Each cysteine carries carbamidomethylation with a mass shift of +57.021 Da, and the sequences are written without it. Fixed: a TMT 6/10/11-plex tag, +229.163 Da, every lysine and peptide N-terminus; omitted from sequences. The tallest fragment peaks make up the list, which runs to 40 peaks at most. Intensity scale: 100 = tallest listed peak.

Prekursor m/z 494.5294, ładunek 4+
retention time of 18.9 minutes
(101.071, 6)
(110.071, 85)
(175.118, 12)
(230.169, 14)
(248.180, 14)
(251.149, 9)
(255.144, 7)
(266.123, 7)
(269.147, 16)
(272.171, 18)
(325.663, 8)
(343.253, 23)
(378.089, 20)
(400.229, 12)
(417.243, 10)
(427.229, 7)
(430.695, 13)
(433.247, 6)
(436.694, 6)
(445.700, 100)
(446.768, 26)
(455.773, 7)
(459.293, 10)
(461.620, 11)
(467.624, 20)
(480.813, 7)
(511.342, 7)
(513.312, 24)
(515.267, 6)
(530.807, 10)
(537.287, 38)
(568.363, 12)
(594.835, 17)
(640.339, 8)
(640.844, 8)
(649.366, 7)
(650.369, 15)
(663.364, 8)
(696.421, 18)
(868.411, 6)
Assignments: y_1 at 175.118, y_2 at 272.171, y_3 at 400.229, y_4 at 537.287, y_4++ at 269.147, y_5 at 650.369, y_8++ at 515.267, y_10++ at 640.339, y_10+++ at 427.229, b_1 at 343.253, b_3 at 511.342, b_4 at 568.363, b_5 at 696.421, b_6++ at 417.243, b_8++ at 530.807, b_9++ at 594.835, b_10++ at 663.364, y_2-NH3 at 255.144, internal-HL at 251.149, internal-QH at 266.123, imm. Q at 101.071, imm. H at 110.071, tag ion at 230.169, y_10++ 13C at 640.844
Proposed peptide: LPAGQHLNQHIHQPR 0.99
PTMs: only the fixed ones
Molecular formula: C84[13C]4H140N29[15N]O22
Calculated monoisotopic mass: 1974.0863 Da
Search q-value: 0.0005
Taxon: Danio rerio

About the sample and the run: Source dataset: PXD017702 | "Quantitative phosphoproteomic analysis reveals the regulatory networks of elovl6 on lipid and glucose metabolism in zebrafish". Sample source (organism): Danio rerio. Sample conditions: material: liver; extract: IMAC phosphopeptide enrichment; tmt mix: wild type and elovl6 knockout livers. The proteins underwent trypsin digestion. Run on Q Exactive Plus, fragmented with HCD.